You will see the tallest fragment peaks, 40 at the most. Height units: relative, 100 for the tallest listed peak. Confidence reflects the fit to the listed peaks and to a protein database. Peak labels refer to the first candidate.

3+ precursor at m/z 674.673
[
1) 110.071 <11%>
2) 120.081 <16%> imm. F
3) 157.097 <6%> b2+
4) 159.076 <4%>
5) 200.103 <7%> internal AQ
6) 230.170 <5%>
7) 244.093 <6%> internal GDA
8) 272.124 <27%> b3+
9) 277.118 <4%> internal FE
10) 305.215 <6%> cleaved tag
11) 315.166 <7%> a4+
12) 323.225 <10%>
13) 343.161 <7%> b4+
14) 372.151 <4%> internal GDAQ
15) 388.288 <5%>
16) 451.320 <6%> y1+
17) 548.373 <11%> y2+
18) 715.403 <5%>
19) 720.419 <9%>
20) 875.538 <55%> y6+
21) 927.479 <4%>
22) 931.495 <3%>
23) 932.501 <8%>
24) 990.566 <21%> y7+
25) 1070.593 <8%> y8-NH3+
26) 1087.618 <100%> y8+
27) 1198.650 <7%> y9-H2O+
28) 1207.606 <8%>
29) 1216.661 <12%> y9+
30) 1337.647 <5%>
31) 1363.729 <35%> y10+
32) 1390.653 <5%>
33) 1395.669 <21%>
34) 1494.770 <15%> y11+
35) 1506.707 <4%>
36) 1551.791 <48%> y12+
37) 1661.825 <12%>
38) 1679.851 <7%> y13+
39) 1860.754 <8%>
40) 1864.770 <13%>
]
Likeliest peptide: VGDAQGMFEPDGGGRPK[+304.2071]
Estimated confidence: 0.99
Modified residues: a TMTpro tag on K17; Elemental formula: C80[13C]7H137N23[15N]2O28S; Theoretical neutral mass: 2020.9961 Da; Bonds covered: 12 of 16; Protein match: Sodium/calcium exchanger 2 (Slc8a2, P48768); Residues: 487-503

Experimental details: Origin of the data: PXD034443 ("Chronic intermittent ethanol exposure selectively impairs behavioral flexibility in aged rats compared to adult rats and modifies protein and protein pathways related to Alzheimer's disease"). In terms of species, the sample is from Rattus norvegicus. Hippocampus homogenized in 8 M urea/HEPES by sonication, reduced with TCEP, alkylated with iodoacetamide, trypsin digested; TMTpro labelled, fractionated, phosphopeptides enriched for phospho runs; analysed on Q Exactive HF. Recorded for this sample: material: hippocampus; time: young adult (8 weeks old at start); tmt mix: ethanol gavage and water gavage rats; fraction: 13. Cleaved with trypsin. The peptides were measured on Q Exactive HF.